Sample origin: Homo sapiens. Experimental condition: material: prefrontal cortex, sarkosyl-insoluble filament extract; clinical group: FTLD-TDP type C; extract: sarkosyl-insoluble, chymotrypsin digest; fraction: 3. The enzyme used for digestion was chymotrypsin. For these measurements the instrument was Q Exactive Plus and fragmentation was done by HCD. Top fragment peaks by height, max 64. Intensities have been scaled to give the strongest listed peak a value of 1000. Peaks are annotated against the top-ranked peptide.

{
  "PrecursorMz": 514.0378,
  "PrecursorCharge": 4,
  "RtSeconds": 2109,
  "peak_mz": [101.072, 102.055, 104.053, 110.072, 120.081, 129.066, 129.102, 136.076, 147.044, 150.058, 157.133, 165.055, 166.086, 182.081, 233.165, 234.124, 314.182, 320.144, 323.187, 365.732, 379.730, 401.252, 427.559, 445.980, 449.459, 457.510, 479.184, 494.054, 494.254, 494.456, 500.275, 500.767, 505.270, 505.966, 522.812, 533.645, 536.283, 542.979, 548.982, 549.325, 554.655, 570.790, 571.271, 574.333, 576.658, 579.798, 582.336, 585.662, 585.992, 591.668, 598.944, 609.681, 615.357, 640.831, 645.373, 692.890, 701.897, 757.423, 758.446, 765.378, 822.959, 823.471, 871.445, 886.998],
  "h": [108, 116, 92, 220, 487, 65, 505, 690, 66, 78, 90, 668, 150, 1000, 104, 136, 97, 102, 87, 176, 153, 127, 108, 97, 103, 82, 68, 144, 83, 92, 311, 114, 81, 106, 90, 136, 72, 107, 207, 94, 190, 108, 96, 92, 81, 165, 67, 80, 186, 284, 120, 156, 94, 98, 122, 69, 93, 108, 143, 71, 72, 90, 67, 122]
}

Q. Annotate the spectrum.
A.
182.08 → y1 +Y
505.27 → y8 2+
574.33 → b5
645.37 → b6 +A
323.19 → b6 2+
758.45 → b7 +I
379.73 → b7 2+
522.81 → b10 2+ +ASK
701.90 → b13 2+ +TKE
505.97 → b14 3+ +I
822.96 → b15 2+ +E
548.98 → b15 3+
887.00 → b16 2+ +Q
591.67 → b16 3+
314.18 → b6-H2O 2+
692.89 → b13-H2O 2+
500.28 → int(KEIE)
101.07 → immonium Q
102.06 → immonium E
136.08 → immonium Y

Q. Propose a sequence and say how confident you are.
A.
1. TTRSKAIASKTKEIEQVY [99%]

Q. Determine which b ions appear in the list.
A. b5, b6, b7, b10, b13, b14, b15 and b16.